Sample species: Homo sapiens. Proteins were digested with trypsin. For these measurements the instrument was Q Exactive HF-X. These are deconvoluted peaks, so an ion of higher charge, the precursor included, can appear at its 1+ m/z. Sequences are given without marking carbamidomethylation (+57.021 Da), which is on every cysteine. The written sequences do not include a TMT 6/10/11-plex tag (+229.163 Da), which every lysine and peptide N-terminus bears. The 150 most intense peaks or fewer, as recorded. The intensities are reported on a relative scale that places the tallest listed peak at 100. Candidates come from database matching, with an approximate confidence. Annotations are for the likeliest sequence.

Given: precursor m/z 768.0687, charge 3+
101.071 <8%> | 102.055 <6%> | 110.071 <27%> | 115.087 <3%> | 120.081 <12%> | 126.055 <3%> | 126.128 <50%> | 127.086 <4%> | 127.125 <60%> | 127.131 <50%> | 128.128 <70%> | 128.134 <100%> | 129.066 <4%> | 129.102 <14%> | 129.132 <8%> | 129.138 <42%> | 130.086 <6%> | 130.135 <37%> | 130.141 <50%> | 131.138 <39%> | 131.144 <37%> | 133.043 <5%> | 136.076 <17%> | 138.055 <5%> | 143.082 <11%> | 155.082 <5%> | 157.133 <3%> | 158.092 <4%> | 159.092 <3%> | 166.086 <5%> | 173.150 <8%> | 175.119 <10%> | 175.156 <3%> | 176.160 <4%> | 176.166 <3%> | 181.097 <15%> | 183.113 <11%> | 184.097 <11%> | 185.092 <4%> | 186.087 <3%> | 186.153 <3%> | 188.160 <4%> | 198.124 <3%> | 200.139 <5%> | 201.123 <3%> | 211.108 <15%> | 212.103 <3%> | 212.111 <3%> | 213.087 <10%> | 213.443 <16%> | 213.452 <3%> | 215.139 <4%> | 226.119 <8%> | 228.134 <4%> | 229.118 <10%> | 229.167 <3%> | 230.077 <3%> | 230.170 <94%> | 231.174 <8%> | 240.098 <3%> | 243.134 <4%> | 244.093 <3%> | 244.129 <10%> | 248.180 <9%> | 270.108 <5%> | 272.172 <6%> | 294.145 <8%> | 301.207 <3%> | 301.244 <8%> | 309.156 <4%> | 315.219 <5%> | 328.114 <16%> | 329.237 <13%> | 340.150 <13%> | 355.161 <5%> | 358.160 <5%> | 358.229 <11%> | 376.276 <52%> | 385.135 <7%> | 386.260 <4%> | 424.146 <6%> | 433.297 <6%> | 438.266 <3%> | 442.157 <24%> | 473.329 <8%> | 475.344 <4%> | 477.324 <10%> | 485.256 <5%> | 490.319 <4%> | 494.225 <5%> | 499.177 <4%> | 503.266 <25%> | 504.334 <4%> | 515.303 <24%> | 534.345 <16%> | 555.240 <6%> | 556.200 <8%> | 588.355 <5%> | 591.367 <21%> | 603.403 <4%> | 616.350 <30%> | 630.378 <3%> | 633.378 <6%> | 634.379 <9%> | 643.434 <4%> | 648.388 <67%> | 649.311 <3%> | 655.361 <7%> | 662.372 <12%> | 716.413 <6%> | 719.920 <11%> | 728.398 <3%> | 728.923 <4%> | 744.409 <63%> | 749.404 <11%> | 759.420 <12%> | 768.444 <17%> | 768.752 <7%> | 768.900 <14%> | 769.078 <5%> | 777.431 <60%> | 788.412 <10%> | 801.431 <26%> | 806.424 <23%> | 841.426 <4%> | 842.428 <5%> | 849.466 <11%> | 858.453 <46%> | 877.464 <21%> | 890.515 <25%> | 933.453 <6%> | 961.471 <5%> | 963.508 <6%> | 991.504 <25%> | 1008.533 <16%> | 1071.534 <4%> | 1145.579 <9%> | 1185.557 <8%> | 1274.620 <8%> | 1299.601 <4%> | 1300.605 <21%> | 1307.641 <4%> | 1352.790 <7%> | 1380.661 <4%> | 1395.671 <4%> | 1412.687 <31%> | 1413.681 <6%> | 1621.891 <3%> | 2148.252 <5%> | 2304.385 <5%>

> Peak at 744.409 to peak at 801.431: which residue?
Observed difference: 57.022. Matching residue: glycine (G). Residue mass: 57.021.

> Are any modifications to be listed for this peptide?
The answer is no.

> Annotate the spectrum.
376.276 [y1], 477.324 [y2], 534.345 [y3], 591.367 [y4], 648.388 [y5], 777.431 [y6], 890.515 [y7], 503.266 [b3], 616.350 [b4], 744.409 [b5], 801.431 [b6], 858.453 [b7], 1185.557 [b10], 1299.601 [b11], 1412.687 [b12], 630.378 [y5-H2O], 759.420 [y6-H2O], 485.256 [b3-H2O], 841.426 [b7-NH3], 1395.671 [b12-NH3], 588.355 [a4], 716.413 [a5], 212.103 [int GGP], 244.093 [int EGG], 270.108 [int GPD], 328.114 [int PDD], 385.135 [int GPDD], 442.157 [int PDDN], 555.240 [int PDDNL], 101.071 [imm(Q)], 102.055 [imm(E)], 230.170 [whole tag], 126.128 [tag reporter], 127.125 [tag reporter], 127.131 [tag reporter], 128.128 [tag reporter], 128.134 [tag reporter], 129.132 [tag reporter], 129.138 [tag reporter], 130.135 [tag reporter], 130.141 [tag reporter], 131.138 [tag reporter], 131.144 [tag reporter], 231.174 [whole tag isotope], 1413.681 [b12 isotope]

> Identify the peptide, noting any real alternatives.
SGELQGGPDDNLIEGGGTK, probability 99%